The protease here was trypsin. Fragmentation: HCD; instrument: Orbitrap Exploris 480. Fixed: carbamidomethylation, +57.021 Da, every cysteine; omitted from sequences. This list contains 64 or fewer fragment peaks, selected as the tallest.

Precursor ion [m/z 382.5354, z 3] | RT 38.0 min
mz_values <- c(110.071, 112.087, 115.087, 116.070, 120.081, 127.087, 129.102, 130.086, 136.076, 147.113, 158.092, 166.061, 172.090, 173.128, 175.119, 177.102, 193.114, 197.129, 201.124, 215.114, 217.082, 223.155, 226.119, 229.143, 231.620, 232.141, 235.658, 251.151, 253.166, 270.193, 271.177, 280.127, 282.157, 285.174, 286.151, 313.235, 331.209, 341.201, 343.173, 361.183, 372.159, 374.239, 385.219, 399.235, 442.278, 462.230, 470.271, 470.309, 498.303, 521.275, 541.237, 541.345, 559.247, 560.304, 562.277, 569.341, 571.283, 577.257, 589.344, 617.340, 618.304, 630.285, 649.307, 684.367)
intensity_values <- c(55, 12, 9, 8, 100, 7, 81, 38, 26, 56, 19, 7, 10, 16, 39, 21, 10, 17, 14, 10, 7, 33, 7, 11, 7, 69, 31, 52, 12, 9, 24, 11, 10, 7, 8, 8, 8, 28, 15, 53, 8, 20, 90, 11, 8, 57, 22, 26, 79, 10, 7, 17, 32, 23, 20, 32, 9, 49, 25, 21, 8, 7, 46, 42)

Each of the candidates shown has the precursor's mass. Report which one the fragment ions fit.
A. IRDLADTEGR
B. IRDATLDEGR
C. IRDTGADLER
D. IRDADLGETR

The answer is A, IRDLADTEGR.

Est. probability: 0.99
Peak labels: 112.087: immonium R-NH3, 127.087: b2-NH3 2+, 158.092: y1-NH3, 172.090: y3-H2O 2+, 175.119: y1, 193.114: b3 2+, 215.114: y2-NH3, 217.082: int. DT, 231.620: y4 2+, 232.141: y2, 253.166: b2-NH3, 270.193: b2, 280.127: y5-H2O 2+, 285.174: b5 2+, 343.173: y3-H2O, 361.183: y3, 385.219: b3, 462.230: y4, 470.309: a4, 498.303: b4, 541.345: a5, 559.247: y5-H2O, 569.341: b5, 577.257: y5, 630.285: y6-H2O, 684.367: b6